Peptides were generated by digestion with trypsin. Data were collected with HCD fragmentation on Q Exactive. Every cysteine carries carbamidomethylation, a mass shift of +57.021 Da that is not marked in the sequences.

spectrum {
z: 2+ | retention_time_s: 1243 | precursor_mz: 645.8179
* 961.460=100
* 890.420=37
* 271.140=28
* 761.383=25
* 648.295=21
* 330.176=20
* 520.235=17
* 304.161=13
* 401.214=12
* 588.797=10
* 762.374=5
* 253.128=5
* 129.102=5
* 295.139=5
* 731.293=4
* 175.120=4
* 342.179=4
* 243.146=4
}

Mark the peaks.
175.120: y_1, 304.161: y_2, 330.176: b_2, 401.214: b_3, 520.235: y_4, 648.295: y_5, 761.383: y_6, 890.420: y_7, 961.460: y_8

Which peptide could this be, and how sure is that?
SK(gg)AELQSEER
Confidence: 99%

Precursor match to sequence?
The calculated m/z is 645.8179, so the error is +0.1 ppm.

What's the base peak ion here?
The ion y_8 accounts for m/z 961.460: the last 8 residues (AELQSEER), charge 1+.

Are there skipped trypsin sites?
No missed sites.